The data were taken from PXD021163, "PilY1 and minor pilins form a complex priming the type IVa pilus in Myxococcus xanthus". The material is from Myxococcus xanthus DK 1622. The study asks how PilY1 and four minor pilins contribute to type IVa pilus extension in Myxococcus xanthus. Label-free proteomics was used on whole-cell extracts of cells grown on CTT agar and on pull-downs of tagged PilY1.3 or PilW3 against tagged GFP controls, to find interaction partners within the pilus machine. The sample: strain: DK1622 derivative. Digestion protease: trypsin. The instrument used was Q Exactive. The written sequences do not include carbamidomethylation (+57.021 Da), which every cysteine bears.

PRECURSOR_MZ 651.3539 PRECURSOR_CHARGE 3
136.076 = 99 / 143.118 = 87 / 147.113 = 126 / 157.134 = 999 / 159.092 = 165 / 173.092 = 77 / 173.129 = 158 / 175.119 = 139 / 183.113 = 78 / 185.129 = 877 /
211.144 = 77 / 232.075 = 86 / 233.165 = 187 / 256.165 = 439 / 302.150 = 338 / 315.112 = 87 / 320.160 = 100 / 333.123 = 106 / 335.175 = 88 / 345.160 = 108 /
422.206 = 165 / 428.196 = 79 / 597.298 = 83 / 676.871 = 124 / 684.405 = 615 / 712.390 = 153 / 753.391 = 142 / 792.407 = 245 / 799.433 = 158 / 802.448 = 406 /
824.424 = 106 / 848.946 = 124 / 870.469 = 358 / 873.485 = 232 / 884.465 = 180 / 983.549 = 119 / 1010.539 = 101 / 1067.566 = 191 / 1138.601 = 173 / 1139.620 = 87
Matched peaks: 147.113 (y1); 335.175 (y3); 422.206 (y4); 802.448 (y8); 873.485 (y9); 1010.539 (y10); 1067.566 (y11); 1138.601 (y12); 676.871 (y14++); 712.390 (y15++); 792.407 (y16++); 848.946 (y17++); 884.465 (y18++); 185.129 (b2); 256.165 (b3); 157.134 (a2); 173.092 (internal AT); 211.144 (internal PL); 232.075 (internal CA); 315.112 (internal CAT-H2O); 333.123 (internal CAT); 345.160 (internal ALC)
Leading candidate: ALALCATLAGHAPLAVSGMK [0.99]
Modified residues: only the fixed ones | Elemental formula: C85H146N24O24S2 | Share of listed intensity explained: 63% | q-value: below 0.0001 | From protein: Enoyl-CoA hydratase/isomerase family protein (MXAN_5593, Q1D0U1) | Neutral mass: 1951.040 Da | Order not fixed by the main ion series: A1-L2, T7-L8, P13-V16, G18-M19